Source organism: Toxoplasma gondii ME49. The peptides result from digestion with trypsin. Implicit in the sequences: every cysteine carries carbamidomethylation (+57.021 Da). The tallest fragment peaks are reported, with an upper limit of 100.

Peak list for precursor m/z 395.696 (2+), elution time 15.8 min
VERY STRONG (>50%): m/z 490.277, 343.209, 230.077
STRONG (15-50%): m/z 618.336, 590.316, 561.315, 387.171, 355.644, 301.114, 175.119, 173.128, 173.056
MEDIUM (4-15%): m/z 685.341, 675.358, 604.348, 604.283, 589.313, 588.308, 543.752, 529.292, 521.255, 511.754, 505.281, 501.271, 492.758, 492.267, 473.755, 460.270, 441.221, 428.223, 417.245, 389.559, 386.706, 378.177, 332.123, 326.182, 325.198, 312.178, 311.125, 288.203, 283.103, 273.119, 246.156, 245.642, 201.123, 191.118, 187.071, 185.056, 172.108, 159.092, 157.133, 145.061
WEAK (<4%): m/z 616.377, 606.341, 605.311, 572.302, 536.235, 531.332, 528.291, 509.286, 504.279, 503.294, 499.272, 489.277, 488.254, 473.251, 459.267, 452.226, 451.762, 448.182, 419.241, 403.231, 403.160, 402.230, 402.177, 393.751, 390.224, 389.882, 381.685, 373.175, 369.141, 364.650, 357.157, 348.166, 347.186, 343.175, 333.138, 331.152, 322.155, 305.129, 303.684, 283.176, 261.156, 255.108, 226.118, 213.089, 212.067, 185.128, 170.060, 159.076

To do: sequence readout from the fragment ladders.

The precursor appears at m/z 395.696 with charge 2+; its neutral mass is 789.377 Da.

y series, reading in from the C-terminus, initial value water plus a proton (19.018):
y1 175.119: +156.101 = R
y2 246.156: +71.037 = A
y3 343.209: +97.053 = P
y4 490.277: +147.068 = F
y5 561.315: +71.038 = A
y6 618.336: +57.021 = G
y7 675.358: +57.022 = G
MH+ minus the last y ion: 115.03 = D

b series (read from the N-terminus; start 1.007, a proton):
b2 173.056: +172.049 = a gap that may be D + G (this step gives no order)
b3 230.077: +57.021 = G
b4 301.114: +71.037 = A
b5 448.182: +147.068 = F
The last b ion falls 324.19 short of MH+ minus water, which corresponds to an open gap

The peptide that matches is DGGAFPAR, with a calculated mass of 789.377 Da.

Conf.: 99%
Marked peaks:
145.061 → a2
173.056 → b2
175.119 → y1
212.067 → b3-H2O
230.077 → b3
245.642 → y4(2+)
246.156 → y2
273.119 → a4
283.103 → b4-H2O
301.114 → b4
325.198 → y3-H2O
326.182 → y3-NH3
343.209 → y3
448.182 → b5
473.251 → y4-NH3
490.277 → y4
561.315 → y5
618.336 → y6
675.358 → y7